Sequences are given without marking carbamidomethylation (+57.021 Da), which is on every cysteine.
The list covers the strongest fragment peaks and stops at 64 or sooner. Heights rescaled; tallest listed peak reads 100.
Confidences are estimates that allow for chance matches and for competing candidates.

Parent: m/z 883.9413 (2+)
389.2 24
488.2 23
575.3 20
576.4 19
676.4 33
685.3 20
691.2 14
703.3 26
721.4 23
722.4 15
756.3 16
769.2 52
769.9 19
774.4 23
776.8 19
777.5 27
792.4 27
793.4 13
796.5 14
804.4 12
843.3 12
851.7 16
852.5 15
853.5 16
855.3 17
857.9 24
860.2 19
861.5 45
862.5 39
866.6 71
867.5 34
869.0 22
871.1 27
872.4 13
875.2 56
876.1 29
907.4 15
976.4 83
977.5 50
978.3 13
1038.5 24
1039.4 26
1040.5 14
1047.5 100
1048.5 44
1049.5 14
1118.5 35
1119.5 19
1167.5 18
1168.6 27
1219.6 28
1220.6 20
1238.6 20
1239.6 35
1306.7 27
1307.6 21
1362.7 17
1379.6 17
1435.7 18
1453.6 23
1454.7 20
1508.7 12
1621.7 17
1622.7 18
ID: TEGQLAEFTVDKDSVK (secure)
Elemental formula: C76H123N19O29; Monoisotopic mass: 1765.8734 Da; Precursor error: -3.0 ppm; Explained intensity: 13%; Backbone bonds with an ion: 6 of 15; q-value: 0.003; Neutral mass: 1765.868 Da; Residues the ladder does not order: T1-E2, G3-Q4, F8-V10, D11-K16
Explained peaks: 691.2 -> y6+ | 1038.5 -> y9+ | 1167.5 -> y10+ | 1238.6 -> y11+ | 676.4 -> y12++ | 769.2 -> y14++ | 875.2 -> precursor-H2O++

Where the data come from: The sample material stems from Magallana gigas. Sample conditions: material: gill mitochondria; extract: phosphoprotein-enriched mitochondrial proteins. The digestion used trypsin. Fragment masses are of low resolution, good to about 0.5 m/z.